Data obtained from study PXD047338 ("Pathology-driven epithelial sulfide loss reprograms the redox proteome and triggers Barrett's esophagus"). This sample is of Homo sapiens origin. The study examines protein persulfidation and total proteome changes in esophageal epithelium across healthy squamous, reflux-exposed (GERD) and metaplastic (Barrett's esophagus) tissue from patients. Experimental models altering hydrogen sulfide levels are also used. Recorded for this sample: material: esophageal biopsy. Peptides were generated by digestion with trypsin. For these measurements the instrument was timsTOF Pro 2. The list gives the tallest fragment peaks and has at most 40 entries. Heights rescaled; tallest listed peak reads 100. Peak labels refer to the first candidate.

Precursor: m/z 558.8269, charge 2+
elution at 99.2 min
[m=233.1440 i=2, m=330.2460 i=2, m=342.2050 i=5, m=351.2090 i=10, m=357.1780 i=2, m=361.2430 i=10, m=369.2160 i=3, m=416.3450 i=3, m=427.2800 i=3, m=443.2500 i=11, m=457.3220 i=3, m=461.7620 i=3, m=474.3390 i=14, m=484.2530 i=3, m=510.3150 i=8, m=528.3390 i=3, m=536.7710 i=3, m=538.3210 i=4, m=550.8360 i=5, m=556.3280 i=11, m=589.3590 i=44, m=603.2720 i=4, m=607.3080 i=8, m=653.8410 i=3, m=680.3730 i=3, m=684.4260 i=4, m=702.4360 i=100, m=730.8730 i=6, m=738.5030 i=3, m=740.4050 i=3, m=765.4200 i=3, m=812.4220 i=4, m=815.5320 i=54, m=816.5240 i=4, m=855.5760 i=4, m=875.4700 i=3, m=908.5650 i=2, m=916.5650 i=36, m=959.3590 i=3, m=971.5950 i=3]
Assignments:
mz,ion
361.2430,y3
589.3590,y5
702.4360,y6
815.5320,y7
916.5650,y8
684.4260,y6-H2O
443.2500,TIID internal
Interpretation: EATIIDILTK
Confidence: high
Formula: C50H89N11O17 | Precursor error: -4.1 ppm | Bonds covered: 5 of 9 | Protein: Annexin A1 (ANXA1, P04083) | Residues: 62-71 | Organism: Homo sapiens | Neutral mass: 1115.639 Da | Residues whose order the peaks leave open: E1-A2, D6-I7, L8-K10